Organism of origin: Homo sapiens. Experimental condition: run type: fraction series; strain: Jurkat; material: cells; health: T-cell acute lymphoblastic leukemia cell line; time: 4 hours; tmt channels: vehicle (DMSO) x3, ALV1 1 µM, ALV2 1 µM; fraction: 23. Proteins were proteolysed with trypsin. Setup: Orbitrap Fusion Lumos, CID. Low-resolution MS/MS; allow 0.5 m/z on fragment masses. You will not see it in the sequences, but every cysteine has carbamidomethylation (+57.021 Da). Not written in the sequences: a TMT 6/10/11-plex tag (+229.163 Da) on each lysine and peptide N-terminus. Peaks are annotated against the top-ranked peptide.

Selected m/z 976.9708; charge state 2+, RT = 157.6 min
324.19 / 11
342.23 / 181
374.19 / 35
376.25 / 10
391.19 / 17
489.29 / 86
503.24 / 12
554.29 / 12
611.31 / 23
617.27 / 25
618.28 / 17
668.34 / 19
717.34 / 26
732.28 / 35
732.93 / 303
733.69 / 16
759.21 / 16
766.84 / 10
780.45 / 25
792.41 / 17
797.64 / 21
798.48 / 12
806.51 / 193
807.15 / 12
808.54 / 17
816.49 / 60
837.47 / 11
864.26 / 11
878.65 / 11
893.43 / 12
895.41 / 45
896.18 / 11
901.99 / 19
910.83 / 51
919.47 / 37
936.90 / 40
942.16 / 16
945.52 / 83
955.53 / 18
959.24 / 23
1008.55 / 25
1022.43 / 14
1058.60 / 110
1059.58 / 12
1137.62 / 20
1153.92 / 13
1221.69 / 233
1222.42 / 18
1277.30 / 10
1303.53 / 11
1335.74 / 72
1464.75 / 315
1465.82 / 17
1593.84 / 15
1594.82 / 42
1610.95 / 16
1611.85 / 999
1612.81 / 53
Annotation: {"342.23": "y3", "489.29": "y4", "732.28": "y6", "895.41": "y7", "1008.55": "y8", "1137.62": "y9", "717.34": "b4", "816.49": "b5", "945.52": "b6", "1058.60": "b7", "1221.69": "b8", "1335.74": "b9", "1464.75": "b10", "1611.85": "b11", "1594.82": "b11-17", "1059.58": "b7 M+1", "1465.82": "b10 M+1", "1612.81": "b11 M+1"}
First choice: QETEVELYNEFPEP - almost certain, 99%
Modifications: only the fixed ones
Formula: C85[13C]4H130N17[15N]O31
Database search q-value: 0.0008
Protein: Ras-related protein Rab-7a (RAB7A, P51149)
Location: 176-189
Specificity: one end was not made by the enzyme
Order taken from the database: Q1-E4, P12-P14